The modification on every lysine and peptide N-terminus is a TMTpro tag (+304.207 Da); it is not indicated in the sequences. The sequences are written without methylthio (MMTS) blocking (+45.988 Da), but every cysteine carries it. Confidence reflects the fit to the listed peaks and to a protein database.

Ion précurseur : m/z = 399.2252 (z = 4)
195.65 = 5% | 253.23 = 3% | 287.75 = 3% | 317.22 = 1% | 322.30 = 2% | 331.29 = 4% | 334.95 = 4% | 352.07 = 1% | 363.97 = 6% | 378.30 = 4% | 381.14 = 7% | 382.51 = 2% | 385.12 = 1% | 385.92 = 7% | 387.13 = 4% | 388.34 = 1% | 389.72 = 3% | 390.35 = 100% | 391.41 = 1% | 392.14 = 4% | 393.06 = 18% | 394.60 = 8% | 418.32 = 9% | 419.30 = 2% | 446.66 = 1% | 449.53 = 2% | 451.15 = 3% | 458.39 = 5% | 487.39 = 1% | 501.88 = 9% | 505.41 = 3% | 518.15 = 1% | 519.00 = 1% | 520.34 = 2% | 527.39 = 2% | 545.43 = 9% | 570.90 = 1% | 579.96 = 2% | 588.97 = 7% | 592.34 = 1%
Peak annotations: 390.35: a1, 393.06: y10+++, 418.32: b1, 501.88: y8++, 545.43: y9++, 394.60: y6++, 588.97: y10++, 458.39: y7++, 505.41: b2, 419.30: b1 M+1
Putative peptide: ISSSQQHPHLR
Confidence: 0.85
Close rivals: anything else 0.15
Modifications: only the fixed ones
Chemical formula: C62[13C]7H113N21[15N]2O20
Error: +0.6 ppm
Intensity explained: 68%
Backbone bonds with an ion: 5 of 10
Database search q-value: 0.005
From protein: Neurofibromin (NF1, P21359)
Observed mass: 1592.872 Da
Stretches of unproven order: Q6-R11

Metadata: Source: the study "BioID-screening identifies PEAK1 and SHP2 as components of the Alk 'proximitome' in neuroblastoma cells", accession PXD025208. Sample origin: Homo sapiens. The sample: strain: neuroblastoma cell line expressing inducible ALK-BirA*; material: cells; extract: streptavidin pull-down of biotinylated proteins. Protease used: trypsin. Tandem mass spectra were obtained on Orbitrap Fusion Lumos by means of CID fragmentation. Fragment tolerance: 0.5 m/z.